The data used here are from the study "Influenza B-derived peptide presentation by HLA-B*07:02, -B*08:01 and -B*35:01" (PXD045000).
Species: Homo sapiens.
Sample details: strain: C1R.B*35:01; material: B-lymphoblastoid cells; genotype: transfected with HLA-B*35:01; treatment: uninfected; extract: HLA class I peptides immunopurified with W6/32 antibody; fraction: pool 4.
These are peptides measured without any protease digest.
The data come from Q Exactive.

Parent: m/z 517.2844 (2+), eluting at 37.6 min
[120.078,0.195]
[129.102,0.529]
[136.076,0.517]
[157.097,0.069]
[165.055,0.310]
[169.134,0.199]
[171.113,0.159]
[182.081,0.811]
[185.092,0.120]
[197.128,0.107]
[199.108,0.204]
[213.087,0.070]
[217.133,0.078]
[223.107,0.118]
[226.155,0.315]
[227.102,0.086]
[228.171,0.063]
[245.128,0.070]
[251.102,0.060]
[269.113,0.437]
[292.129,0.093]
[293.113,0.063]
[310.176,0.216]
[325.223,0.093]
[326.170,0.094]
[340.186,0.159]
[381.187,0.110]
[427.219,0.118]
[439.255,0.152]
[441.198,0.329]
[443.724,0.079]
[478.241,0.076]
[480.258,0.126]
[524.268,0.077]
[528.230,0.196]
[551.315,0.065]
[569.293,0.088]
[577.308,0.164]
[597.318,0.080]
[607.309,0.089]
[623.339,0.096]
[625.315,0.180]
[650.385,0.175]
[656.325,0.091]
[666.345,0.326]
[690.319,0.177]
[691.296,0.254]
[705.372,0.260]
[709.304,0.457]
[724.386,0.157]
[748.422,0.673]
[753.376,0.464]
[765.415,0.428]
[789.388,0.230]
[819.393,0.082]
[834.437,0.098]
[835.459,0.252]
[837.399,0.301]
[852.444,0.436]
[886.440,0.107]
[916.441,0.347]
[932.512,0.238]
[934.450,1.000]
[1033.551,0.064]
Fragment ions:
- 182.081: y1
- 310.176: y2
- 748.422: y6
- 835.459: y7
- 932.512: y8
- 199.108: b2
- 625.315: b6
- 724.386: b7
- 607.309: b6-H2O
- 171.113: a2
- 1033.551: prec
- 340.186: int(PEI)
- 427.219: int(SPEI)
- 439.255: int(PEIV)
- 524.268: int(PSPEI)
- 623.339: int(PSPEIV)
- 136.076: imm Y
Likeliest peptide: TPSPEIVKY (99%)
Formula: C48H76N10O15
Mass error: +4.9 ppm
Bond coverage: 6 of 8
From protein: Polyribonucleotide nucleotidyltransferase 1, mitochondrial (PNPT1, Q8TCS8)
Position in protein: 278-286
Species: Homo sapiens
Observed mass: 1032.554 Da
Probably mixed in: VPKPDLDSY (2+, m/z 517.26): b2 197.128, y2 269.113, b3 325.223, b6 650.385, y6 709.304, b7 765.415, y7 837.399, b8 852.444, y8 934.450